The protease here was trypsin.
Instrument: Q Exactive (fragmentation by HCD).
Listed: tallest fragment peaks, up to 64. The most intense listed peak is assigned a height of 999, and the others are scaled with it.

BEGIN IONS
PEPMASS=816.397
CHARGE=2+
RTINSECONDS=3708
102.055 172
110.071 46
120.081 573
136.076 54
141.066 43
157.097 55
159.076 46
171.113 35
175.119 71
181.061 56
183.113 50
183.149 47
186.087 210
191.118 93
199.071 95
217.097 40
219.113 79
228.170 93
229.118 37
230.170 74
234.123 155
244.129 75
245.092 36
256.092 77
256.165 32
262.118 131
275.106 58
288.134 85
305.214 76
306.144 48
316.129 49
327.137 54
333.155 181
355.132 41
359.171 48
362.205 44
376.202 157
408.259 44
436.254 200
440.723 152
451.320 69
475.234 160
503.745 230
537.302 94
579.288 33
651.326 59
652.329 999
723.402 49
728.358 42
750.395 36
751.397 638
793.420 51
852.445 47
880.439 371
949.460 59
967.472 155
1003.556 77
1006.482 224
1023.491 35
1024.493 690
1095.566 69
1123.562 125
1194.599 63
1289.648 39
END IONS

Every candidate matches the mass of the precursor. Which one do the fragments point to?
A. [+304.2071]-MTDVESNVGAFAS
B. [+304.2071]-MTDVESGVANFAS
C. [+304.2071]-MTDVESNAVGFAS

The peptide is [+304.2071]-MTDVESGVANFAS (B).

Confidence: firm
Identified fragments:
  436.25 b1
  537.30 b2
  652.33 b3
  751.40 b4
  880.44 b5
  967.47 b6
  1024.49 b7
  1123.56 b8
  1194.60 b9
  159.08 y2-H2O
  306.14 y3-H2O
  949.46 b6-H2O
  1006.48 b7-H2O
  408.26 a1
  723.40 a4
  852.45 a5
  1095.57 a8
  157.10 int. GV
  171.11 int. VA
  186.09 int. AN
  191.12 int. FA-CO
  219.11 int. FA
  229.12 int. VE
  234.12 int. NF-CO
  244.13 int. SGV
  262.12 int. NF
  333.16 int. ANF
  102.06 E immonium
  120.08 F immonium
  305.21 whole tag